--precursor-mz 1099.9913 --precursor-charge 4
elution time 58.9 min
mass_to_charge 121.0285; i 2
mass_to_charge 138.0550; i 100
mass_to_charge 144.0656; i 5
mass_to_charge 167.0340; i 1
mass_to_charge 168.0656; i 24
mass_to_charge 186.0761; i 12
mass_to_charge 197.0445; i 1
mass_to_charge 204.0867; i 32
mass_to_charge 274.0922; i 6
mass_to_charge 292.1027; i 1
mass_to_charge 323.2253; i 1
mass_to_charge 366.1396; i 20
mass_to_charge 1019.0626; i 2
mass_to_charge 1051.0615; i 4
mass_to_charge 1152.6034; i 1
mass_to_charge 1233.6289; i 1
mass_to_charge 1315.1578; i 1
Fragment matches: nothing assigned
Sequence: not identified
Neutral mass: 4395.936 Da

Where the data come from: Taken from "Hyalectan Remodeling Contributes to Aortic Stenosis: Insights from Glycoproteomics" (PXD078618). Species sampled: Homo sapiens. Glycoproteomic profiling of human aortic valve leaflets to study extracellular matrix and proteoglycan (hyalectan) remodeling in calcific aortic valve disease. Control valves from transplant donors were compared with noncalcified and calcified regions of diseased valves, multiplexed by TMTpro labelling with a pooled reference channel. Sample conditions: material: aortic valve leaflet; extract: guanidine HCl extract, glycopeptide enriched (HILIC-Z); multiplexed groups: control valve, noncalcified and calcified regions of diseased valve, pooled reference. The digestion used trypsin. Precursors were fragmented using HCD; instrument: Orbitrap Ascend.